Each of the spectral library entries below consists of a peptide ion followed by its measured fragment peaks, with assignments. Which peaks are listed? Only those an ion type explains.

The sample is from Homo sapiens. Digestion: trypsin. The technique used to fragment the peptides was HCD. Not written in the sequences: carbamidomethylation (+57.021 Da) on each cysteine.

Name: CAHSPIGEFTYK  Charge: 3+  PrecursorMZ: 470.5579
120.0814	182	imm F
129.1026	65	y1-H2O
136.0763	77	imm Y
147.1132	106	y1
277.1158	39	b5++
279.6503	72	y4++
310.1807	79	y2
372.6812	38	y6++
411.2245	168	y3
540.2839	38	y4-H2O
553.2229	62	b5
558.2943	381	y4
687.3364	112	y5
726.3461	75	y6-H2O
744.3583	999	y6
Reliability: 0.99

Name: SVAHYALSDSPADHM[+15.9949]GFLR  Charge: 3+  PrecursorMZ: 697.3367
110.0726	446	imm H
159.1145	408	a2
175.1202	317	y1
187.1089	320	b2
209.1046	295	internal-AH
367.2139	428	a4
372.1678	289	internal-AHY
388.6984	583	y6++
395.2072	713	b4
414.2144	133	y7-CH4SO++
437.2060	134	y7-H2O++
446.2155	365	y7++
492.2987	461	y4
498.2609	441	y9-CH4SO++
521.2525	288	y9-H2O++
530.2654	999	y9++
541.7731	209	y10-CH4SO++
558.2685	581	b5
564.7702	292	b11++
573.7766	543	y10++
575.3334	390	y5-CH4SO
611.6220	276	y16+++
629.3143	561	b6
635.2996	139	y17+++
639.3364	599	y5
674.8065	285	y12++
675.9998	475	precursor-CH4SO+++
691.3304	461	precursor-H2O+++
712.3905	314	y6-CH4SO
726.3365	271	b14++
742.3940	464	b7
757.8675	121	y14-H2O++
758.3546	137	y14-NH3++
766.8651	307	y14++
776.3976	814	y6
848.3990	291	y15++
848.8989	369	y15++ isotope
891.4209	878	y7
898.4580	125	y8-CH4SO
944.4523	736	b9
945.4417	215	y8-NH3
962.4564	316	y8
995.5071	380	y9-CH4SO
1013.4708	528	b10-H2O
1031.4889	647	b10
1059.5177	329	y9
Reliability: 0.99